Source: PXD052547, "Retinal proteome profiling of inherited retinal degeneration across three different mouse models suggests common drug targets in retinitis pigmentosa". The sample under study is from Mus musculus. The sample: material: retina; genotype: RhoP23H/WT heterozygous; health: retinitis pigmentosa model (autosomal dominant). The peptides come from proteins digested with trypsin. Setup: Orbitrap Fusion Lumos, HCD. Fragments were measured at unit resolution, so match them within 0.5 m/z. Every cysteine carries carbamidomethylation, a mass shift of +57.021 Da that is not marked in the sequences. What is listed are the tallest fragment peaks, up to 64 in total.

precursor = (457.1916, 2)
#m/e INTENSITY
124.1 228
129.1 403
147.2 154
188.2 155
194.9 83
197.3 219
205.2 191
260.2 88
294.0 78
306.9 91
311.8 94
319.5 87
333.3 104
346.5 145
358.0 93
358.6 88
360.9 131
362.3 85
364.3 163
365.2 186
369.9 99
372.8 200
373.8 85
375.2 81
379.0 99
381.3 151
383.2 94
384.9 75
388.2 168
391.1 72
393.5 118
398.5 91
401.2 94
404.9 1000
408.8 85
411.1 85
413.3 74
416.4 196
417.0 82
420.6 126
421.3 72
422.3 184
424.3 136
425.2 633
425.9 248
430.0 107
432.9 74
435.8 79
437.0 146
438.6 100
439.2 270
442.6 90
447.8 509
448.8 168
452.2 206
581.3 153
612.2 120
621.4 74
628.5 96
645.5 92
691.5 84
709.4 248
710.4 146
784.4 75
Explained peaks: y1-H2O 129.1, y1 147.2, b2 205.2, b3 333.3, y3 381.3, prec-H2O 2+ 447.8, y4 452.2, y5 581.3, y6 709.4, y6 13C 710.4
Assignment: GM[Oxidation]QEASM[Oxidation]K
Match confidence: secure
Mods: oxidation on M2 and oxidation on M7
Molecular formula: C34H60N10O15S2
Explained intensity: 23%
Backbone bonds with an ion: 5 of 7
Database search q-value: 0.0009
Residues the ladder does not order: G1-M2, S6-M7